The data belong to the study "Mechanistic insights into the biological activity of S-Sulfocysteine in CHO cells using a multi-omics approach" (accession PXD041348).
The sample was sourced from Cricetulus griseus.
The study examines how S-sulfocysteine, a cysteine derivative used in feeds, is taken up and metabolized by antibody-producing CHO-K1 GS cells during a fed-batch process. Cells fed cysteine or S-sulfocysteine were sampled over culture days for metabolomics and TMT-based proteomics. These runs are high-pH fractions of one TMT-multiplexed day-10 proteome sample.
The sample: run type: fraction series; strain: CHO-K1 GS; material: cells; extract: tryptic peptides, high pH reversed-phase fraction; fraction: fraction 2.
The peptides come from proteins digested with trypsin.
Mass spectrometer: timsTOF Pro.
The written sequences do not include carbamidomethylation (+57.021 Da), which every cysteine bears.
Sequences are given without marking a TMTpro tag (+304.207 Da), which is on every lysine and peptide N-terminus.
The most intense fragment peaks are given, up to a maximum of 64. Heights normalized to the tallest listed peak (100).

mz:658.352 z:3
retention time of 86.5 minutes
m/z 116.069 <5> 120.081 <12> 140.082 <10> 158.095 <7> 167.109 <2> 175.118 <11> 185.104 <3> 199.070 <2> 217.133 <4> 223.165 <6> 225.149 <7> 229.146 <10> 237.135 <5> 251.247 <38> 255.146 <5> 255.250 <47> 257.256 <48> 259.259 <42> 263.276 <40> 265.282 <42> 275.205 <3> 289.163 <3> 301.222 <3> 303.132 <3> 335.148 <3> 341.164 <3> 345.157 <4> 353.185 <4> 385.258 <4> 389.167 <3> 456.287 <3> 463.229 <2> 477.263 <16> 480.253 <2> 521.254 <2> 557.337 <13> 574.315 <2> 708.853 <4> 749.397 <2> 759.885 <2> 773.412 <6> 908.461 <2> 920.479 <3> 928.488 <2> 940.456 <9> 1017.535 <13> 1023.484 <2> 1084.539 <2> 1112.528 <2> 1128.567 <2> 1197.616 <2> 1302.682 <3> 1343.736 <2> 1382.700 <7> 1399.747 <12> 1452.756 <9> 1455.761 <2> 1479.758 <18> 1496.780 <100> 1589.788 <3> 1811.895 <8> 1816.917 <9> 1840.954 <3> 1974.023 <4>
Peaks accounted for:
m/z 120.081: imm(F)
m/z 158.095: y1-NH3
m/z 175.118: y1
m/z 255.146: y2-NH3
m/z 385.258: y3
m/z 389.167: int(TDTA)
m/z 456.287: y4
m/z 477.263: b2
m/z 480.253: int(PPRE)
m/z 557.337: y5
m/z 574.315: b3
m/z 708.853: b10²⁺
m/z 773.412: y7
m/z 920.479: y8
m/z 1017.535: y9
m/z 1128.567: y10-H2O
m/z 1302.682: y11
m/z 1382.700: y12-NH3
m/z 1399.747: y12
m/z 1479.758: y13-NH3
m/z 1496.780: y13
First choice: GDPPREPFTDTALPR
Confidence in the match: firm
Calculated monoisotopic mass: 1972.0339 Da | Share of listed intensity explained: 38% | Bonds covered: 10 of 14 | Measured neutral mass: 1972.034 Da | Residues the ladder does not order: G1-D2, R5-E6, T9-D10, L13-P14